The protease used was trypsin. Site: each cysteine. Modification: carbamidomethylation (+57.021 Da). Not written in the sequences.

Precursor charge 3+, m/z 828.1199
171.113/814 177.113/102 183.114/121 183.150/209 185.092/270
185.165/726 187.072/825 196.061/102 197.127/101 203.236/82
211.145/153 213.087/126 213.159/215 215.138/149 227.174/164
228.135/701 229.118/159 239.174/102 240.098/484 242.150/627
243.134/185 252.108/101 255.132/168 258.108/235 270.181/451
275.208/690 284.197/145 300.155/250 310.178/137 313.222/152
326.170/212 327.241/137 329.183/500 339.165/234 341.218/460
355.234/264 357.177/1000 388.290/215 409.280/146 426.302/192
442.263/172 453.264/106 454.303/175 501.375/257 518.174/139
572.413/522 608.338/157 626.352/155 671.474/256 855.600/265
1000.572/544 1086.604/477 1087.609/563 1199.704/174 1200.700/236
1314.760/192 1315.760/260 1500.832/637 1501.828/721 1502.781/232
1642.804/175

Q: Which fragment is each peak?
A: b2 (171.113), b3 (228.135), internal IGV (270.181), y2 (275.208), internal ALV (284.197), internal LGE (300.155), a4 (329.183), b4-H2O (339.165), internal ALVA (355.234), b4 (357.177), y3 (388.290), y4 (501.375), y5 (572.413), b7-H2O (608.338), b7 (626.352), y8 (855.600), y12 (1314.760), y12 isotope (1315.760), y14 (1500.832), y14 isotope (1501.828)

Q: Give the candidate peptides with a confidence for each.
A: GLGEIGVEQVDADDTQALVALIKK
Estimated probability: 99%
Close rivals: none close

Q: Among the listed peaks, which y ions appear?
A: y2, y3, y4, y5, y8, y12 and y14.

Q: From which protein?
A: Saccharopine dehydrogenase family protein (F7218_02925, A0A0M0MVJ3, Helicobacter pylori), residues 51 to 74; number of other genes with the same peptide: 1.